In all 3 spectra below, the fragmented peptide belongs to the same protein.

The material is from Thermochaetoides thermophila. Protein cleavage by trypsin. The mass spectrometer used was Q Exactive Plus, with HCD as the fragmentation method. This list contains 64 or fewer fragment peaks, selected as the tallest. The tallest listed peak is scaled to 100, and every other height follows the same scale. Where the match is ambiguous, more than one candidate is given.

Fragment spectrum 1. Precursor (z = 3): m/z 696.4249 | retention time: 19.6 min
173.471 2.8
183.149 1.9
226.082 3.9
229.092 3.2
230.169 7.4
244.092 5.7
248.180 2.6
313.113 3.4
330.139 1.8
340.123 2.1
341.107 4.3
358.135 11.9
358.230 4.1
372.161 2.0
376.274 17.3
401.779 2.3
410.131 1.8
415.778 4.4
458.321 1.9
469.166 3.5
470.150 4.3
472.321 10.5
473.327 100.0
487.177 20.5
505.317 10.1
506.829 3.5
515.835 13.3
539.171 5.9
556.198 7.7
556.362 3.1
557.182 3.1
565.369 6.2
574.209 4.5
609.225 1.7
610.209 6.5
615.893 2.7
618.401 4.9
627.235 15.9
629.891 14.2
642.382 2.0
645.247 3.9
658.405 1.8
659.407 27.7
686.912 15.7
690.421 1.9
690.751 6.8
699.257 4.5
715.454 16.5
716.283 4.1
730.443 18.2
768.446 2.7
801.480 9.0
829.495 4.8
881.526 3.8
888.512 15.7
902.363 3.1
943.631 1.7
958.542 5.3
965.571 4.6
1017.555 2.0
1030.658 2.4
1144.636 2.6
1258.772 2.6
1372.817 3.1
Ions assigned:
* 376.274 = y1 +K[TMT6plex]
* 505.317 = y2 +E
* 618.401 = y3 +I
* 715.454 = y4 +P
* 358.230 = y4 2+
* 829.495 = y5 +N
* 958.542 = y6 +E
* 1144.636 = y8 +SV
* 415.778 = b4 2+
* 943.631 = b5 +I
* 472.321 = b5 2+
* 1030.658 = b6 +S
* 515.835 = b6 2+
* 565.369 = b7 2+ +V
* 1258.772 = b8 +E
* 629.891 = b8 2+
* 1372.817 = b9 +N
* 686.912 = b9 2+
* 506.829 = b6-H2O 2+
* 556.362 = b7-H2O 2+
* 690.421 = prec-H2O 3+
* 690.751 = prec-NH3 3+
* 230.169 = whole tag
Putative IDs:
1. [TMT6plex]-K[TMT6plex]SGVISVENPIEK[TMT6plex] 0.99

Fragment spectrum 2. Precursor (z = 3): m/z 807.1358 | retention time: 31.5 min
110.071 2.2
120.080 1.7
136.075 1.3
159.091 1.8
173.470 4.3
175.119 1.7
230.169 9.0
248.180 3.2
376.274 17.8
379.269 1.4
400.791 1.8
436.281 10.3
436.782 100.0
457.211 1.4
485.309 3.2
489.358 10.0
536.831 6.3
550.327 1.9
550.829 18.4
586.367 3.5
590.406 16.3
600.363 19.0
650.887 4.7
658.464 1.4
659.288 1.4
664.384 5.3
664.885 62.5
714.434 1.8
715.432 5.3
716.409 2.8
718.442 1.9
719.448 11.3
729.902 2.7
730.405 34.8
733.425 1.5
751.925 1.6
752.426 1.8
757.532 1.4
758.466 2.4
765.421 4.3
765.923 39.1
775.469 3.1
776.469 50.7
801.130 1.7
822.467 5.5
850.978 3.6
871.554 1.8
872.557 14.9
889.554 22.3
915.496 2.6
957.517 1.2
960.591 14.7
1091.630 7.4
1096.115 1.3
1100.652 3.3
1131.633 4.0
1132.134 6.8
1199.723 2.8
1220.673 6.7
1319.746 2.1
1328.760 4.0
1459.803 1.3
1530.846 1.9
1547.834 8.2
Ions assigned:
* 376.274 = y1 +K[TMT6plex]
* 489.358 = y2 +L
* 590.406 = y3 +T
* 719.448 = y4 +E
* 776.469 = y5 +G
* 889.554 = y6 +L
* 960.591 = y7 +A
* 1091.630 = y8 +M
* 1220.673 = y9 +E
* 1319.746 = y10 +V
* 1547.834 = y12 +PM
* 658.464 = b2 +[TMT6plex]-AK[TMT6plex]
* 757.532 = b3 +V
* 379.269 = b3 2+
* 872.557 = b4 +D
* 436.782 = b4 2+
* 485.309 = b5 2+ +P
* 1100.652 = b6 +M
* 550.829 = b6 2+
* 1199.723 = b7 +V
* 600.363 = b7 2+
* 1328.760 = b8 +E
* 664.885 = b8 2+
* 1459.803 = b9 +M
* 730.405 = b9 2+
* 1530.846 = b10 +A
* 765.923 = b10 2+
* 822.467 = b11 2+ +L
* 850.978 = b12 2+ +G
* 915.496 = b13 2+ +E
* 758.466 = y5-H2O
* 765.421 = y12-H2O 2+
* 801.130 = prec-H2O 3+
* 457.211 = int. PMVE
* 659.288 = int. PMVEMA
* 230.169 = whole tag
Putative IDs:
1. [TMT6plex]-AK[TMT6plex]VDPMVEMALGETLK[TMT6plex] 0.99

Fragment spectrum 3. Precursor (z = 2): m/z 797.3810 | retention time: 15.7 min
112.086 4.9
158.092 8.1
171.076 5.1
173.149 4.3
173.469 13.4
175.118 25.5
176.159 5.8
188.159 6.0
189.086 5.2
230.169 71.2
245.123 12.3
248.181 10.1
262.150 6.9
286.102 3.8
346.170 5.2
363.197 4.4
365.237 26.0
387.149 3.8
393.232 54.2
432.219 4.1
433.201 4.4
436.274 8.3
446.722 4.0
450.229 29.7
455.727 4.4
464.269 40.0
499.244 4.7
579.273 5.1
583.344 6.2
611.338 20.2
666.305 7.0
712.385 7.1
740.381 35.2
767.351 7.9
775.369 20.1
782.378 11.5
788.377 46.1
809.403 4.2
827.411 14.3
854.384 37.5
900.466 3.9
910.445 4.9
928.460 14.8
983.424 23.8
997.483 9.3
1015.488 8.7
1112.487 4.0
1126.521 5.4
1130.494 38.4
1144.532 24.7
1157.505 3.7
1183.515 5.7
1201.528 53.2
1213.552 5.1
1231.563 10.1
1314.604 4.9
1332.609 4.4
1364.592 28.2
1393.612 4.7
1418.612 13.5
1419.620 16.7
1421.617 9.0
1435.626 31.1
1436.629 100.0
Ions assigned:
* 175.118 = y1 +R
* 262.150 = y2 +S
* 363.197 = y3 +T
* 450.229 = y4 +S
* 579.273 = y5 +E
* 666.305 = y6 +S
* 767.351 = y7 +T
* 854.384 = y8 +S
* 983.424 = y9 +E
* 1130.494 = y10 +F
* 1201.528 = y11 +A
* 393.232 = b1 +[TMT6plex]-Y
* 464.269 = b2 +A
* 611.338 = b3 +F
* 740.381 = b4 +E
* 827.411 = b5 +S
* 928.460 = b6 +T
* 1015.488 = b7 +S
* 1144.532 = b8 +E
* 1231.563 = b9 +S
* 1332.609 = b10 +T
* 158.092 = y1-NH3
* 245.123 = y2-NH3
* 346.170 = y3-NH3
* 432.219 = y4-H2O
* 433.201 = y4-NH3
* 1112.487 = y10-H2O
* 1183.515 = y11-H2O
* 809.403 = b5-H2O
* 910.445 = b6-H2O
* 997.483 = b7-H2O
* 1126.521 = b8-H2O
* 1213.552 = b9-H2O
* 1314.604 = b10-H2O
* 365.237 = a1
* 436.274 = a2
* 583.344 = a3
* 712.385 = a4
* 900.466 = a6
* 788.377 = prec-H2O 2+
* 171.076 = int. ST-H2O
* 189.086 = int. ST
* 112.086 = R-NH3 immonium
* 230.169 = whole tag
Putative IDs:
1. [TMT6plex]-YAFESTSESTSR 0.99

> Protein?
Guanine nucleotide exchange factor synembryn-like protein (CTHT_0058870, G0SCZ0, Chaetomium thermophilum).

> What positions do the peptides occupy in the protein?
YAFESTSESTSR (40-51), AKVDPMVEMALGETLK (142-157), KSGVISVENPIEK (433-445).

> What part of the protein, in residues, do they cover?
Coverage = 41/463 residues = 9%.